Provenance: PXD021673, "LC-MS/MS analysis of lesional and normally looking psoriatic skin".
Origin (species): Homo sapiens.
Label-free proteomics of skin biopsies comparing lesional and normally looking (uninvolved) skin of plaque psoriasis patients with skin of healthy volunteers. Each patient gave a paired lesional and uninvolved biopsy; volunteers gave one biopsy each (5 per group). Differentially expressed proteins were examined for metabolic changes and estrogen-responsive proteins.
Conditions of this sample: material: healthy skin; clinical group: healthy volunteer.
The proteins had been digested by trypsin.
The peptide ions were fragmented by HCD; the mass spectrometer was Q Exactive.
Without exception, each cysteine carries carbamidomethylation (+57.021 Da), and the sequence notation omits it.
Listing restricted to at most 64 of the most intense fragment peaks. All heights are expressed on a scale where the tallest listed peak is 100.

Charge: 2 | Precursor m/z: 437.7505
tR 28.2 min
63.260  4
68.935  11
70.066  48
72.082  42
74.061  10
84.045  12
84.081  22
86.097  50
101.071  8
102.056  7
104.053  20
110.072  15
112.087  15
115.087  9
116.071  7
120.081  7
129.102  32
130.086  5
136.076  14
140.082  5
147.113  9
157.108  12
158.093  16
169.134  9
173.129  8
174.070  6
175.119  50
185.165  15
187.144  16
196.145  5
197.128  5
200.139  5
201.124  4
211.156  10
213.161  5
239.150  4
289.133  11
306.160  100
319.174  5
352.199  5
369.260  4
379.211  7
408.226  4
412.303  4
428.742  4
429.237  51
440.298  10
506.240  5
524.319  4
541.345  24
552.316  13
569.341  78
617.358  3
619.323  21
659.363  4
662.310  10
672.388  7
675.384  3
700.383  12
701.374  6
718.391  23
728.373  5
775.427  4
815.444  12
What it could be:
1. RVLAEMR [0.99]
Modified residues: none
Precursor error: +1.1 ppm
Share of listed intensity explained: 64%
Cleavages seen: 6 of 6
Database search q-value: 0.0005
Order not shown by the fragments: none
Annotation:
63.260  4 "unknown"
68.935  11 "unknown"
70.066  48 "unknown"
72.082  42 "imm(V)"
74.061  10 "unknown"
84.045  12 "imm(E-H2O)"
84.081  22 "unknown"
86.097  50 "imm(L/I)"
101.071  8 "unknown"
102.056  7 "imm(E)"
104.053  20 "imm(M)"
110.072  15 "unknown"
112.087  15 "imm(R-NH3)"
115.087  9 "unknown"
116.071  7 "unknown"
120.081  7 "unknown"
129.102  32 "unknown"
130.086  5 "unknown"
136.076  14 "unknown"
140.082  5 "unknown"
147.113  9 "unknown"
157.108  12 "y1-H2O"
158.093  16 "y1-NH3"
169.134  9 "unknown"
173.129  8 "unknown"
174.070  6 "unknown"
175.119  50 "y1"
185.165  15 "VL-CO internal"
187.144  16 "unknown"
196.145  5 "unknown"
197.128  5 "unknown"
200.139  5 "unknown"
201.124  4 "unknown"
211.156  10 "unknown"
213.161  5 "VL internal"
239.150  4 "b2-NH3"
289.133  11 "y2-NH3"
306.160  100 "y2"
319.174  5 "unknown"
352.199  5 "unknown"
369.260  4 "b3"
379.211  7 "unknown"
408.226  4 "unknown"
412.303  4 "a4"
428.742  4 "precursor-H2O++"
429.237  51 "precursor-NH3++"
440.298  10 "b4"
506.240  5 "y4"
524.319  4 "unknown"
541.345  24 "a5"
552.316  13 "b5-NH3"
569.341  78 "b5"
617.358  3 "unknown"
619.323  21 "y5"
659.363  4 "unknown"
662.310  10 "unknown"
672.388  7 "a6"
675.384  3 "unknown"
700.383  12 "b6"
701.374  6 "unknown"
718.391  23 "y6"
728.373  5 "unknown"
775.427  4 "unknown"
815.444  12 "unknown"